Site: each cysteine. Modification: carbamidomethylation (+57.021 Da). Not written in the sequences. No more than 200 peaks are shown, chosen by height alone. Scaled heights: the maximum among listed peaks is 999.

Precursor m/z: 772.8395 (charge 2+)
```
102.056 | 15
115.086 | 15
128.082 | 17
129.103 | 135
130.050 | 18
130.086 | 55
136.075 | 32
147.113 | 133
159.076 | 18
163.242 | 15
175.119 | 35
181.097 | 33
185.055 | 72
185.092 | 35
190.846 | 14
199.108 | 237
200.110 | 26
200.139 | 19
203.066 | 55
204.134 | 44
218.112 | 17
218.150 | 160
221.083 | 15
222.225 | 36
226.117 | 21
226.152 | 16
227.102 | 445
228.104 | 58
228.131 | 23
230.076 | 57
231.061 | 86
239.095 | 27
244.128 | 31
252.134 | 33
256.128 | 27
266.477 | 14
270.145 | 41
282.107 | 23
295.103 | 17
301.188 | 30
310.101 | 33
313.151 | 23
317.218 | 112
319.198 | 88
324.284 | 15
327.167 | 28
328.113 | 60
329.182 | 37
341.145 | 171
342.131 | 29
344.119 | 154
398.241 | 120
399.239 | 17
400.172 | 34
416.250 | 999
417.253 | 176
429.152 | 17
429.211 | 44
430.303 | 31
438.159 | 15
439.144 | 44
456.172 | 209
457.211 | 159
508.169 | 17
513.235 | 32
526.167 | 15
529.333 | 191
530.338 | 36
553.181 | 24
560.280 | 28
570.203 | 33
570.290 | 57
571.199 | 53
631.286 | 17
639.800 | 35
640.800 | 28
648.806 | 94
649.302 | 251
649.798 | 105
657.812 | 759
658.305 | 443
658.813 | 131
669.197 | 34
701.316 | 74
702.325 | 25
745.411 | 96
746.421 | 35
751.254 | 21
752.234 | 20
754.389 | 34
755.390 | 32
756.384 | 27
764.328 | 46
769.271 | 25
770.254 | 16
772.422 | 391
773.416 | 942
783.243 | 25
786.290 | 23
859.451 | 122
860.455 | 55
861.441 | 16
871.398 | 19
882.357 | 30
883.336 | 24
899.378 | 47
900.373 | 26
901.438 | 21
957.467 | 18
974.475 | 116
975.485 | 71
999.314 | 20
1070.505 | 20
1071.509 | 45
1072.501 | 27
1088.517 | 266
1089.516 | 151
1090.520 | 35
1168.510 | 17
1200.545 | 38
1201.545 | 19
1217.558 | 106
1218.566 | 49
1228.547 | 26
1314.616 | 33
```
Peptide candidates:
* DDPENDNSELPTAK 0.99
Explained intensity: 62%
Cleavages seen: 11 of 13
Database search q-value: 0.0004
Protein match: Ubiquitin carboxyl-terminal hydrolase 7 (USP7, Q93009)
Position in protein: 771-784
Neutral mass: 1543.664 Da
Peak identities: 102.056 imm E, 129.103 y1-H2O, 130.086 y1-NH3, 147.113 y1, 181.097 internal PT-H2O, 199.108 internal PT, 200.110 internal PT iso1, 200.139 y2-H2O, 203.066 a2, 218.150 y2, 227.102 internal PE, 228.104 internal PE iso1, 230.076 internal ND, 231.061 b2, 252.134 internal PTA-H2O, 270.145 internal PTA, 301.188 y3-H2O, 310.101 b3-H2O, 319.198 y3, 328.113 b3, 341.145 internal PEN, 342.131 internal DPE, 344.119 internal NDN, 398.241 y4-H2O, 416.250 y4, 417.253 y4 iso1, 439.144 b4-H2O, 456.172 internal DPEN, 529.333 y5, 530.338 y5 iso1, 571.199 b5, 648.806 y12-H2O²⁺, 649.302 y12-NH3²⁺, 649.798 y12-NH3²⁺ iso1, 657.812 y12²⁺, 669.197 b6-NH3, 745.411 y7, 746.421 y7 iso1, 764.328 parent-NH3²⁺, 783.243 b7-NH3, 859.451 y8, 860.455 y8 iso1, 974.475 y9, 975.485 y9 iso1, 999.314 b9-NH3, 1070.505 y10-H2O, 1088.517 y10, 1089.516 y10 iso1, 1090.520 y10 iso2, 1200.545 y11-NH3, 1201.545 y11-NH3 iso1, 1217.558 y11, 1218.566 y11 iso1, 1314.616 y12

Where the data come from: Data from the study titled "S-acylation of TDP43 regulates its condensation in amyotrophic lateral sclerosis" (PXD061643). Species sampled: Homo sapiens. Sample conditions: strain: SH-SY5Y; material: cells; genotype: TurboID-TDP43 C244A mutant; extract: streptavidin pull-down. Enzyme used for proteolysis: trypsin. Recorded with HCD fragmentation (instrument: Q Exactive).